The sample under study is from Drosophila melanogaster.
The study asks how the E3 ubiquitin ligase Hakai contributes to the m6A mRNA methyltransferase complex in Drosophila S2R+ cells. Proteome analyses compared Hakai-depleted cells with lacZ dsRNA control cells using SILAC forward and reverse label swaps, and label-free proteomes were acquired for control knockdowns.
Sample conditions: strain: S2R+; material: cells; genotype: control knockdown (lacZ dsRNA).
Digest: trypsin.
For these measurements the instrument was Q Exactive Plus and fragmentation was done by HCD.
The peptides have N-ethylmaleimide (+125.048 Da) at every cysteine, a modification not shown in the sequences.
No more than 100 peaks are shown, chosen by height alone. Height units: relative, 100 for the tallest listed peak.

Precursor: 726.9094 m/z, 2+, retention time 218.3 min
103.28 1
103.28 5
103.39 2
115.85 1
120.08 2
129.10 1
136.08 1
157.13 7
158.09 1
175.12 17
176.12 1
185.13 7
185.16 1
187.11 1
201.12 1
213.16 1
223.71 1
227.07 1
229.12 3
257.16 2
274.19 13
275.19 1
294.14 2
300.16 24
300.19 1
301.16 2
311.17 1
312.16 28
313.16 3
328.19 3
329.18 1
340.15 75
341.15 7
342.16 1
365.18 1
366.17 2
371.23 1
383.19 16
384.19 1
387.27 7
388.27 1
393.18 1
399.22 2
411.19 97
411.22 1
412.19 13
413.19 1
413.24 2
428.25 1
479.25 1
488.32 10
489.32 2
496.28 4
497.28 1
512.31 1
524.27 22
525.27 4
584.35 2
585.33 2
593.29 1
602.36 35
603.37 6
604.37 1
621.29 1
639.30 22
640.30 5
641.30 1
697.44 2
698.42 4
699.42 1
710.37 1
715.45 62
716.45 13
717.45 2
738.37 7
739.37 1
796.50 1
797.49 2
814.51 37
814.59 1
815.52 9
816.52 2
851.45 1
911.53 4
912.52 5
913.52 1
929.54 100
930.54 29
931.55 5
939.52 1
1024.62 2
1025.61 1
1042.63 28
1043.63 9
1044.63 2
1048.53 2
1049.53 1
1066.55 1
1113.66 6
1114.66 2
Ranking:
  (pyro)-QDIALDVLNTIVR - high, 99%
Formula: C64H109N17O21; Calculated monoisotopic mass: 1451.7984 Da; Precursor mass error: +4.0 ppm; Explained intensity: 97%; Bond coverage: 11 of 12; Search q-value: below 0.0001; Source protein: Importin-9 (Ipo9, Q9VGP4); Taxon: Drosophila melanogaster; Order not shown by the fragments: Q1-D2
Fragment ions: 157.13: int. IA-CO, 158.09: y1-NH3+, 175.12: y1+, 176.12: y1+ isotope, 185.13: int. IA, 185.16: int. VL-CO, 201.12: int. DI-CO, 213.16: int. VL, 227.07: b2+, 229.12: int. DI, 257.16: y2-NH3+, 274.19: y2+, 275.19: y2+ isotope, 300.16: int. DIA, 301.16: int. DIA isotope, 311.17: int. LNT-H2O, 312.16: a3+, 313.16: a3+ isotope, 328.19: int. LDV, 329.18: int. LNT, 340.15: b3+, 341.15: b3+ isotope, 342.16: b3+ 2nd isotope, 383.19: a4+, 384.19: a4+ isotope, 387.27: y3+, 388.27: y3+ isotope, 393.18: b4-H2O+, 399.22: int. ALDV, 411.19: b4+, 412.19: b4+ isotope, 413.19: b4+ 2nd isotope, 413.24: int. DIAL, 428.25: int. VLNT, 488.32: y4+, 489.32: y4+ isotope, 496.28: a5+, 497.28: a5+ isotope, 524.27: b5+, 525.27: b5+ isotope, 584.35: y5-H2O+, 585.33: y5-NH3+, 602.36: y5+, 603.37: y5+ isotope, 604.37: y5+ 2nd isotope, 621.29: b6-H2O+, 639.30: b6+, 640.30: b6+ isotope, 641.30: b6+ 2nd isotope, 697.44: y6-H2O+, 698.42: y6-NH3+, 699.42: y6-NH3+ isotope, 710.37: a7+, 715.45: y6+, 716.45: y6+ isotope, 717.45: y6+ 2nd isotope, 738.37: b7+, 739.37: b7+ isotope, 796.50: y7-H2O+, 797.49: y7-NH3+, 814.51: y7+, 815.52: y7+ isotope, 816.52: y7+ 2nd isotope, 851.45: b8+, 911.53: y8-H2O+, 912.52: y8-NH3+, 913.52: y8-NH3+ isotope, 929.54: y8+, 930.54: y8+ isotope, 931.55: y8+ 2nd isotope, 1024.62: y9-H2O+, 1025.61: y9-NH3+, 1042.63: y9+, 1043.63: y9+ isotope, 1044.63: y9+ 2nd isotope, 1048.53: b10-H2O+, 1049.53: b10-H2O+ isotope, 1066.55: b10+, 1113.66: y10+, 1114.66: y10+ isotope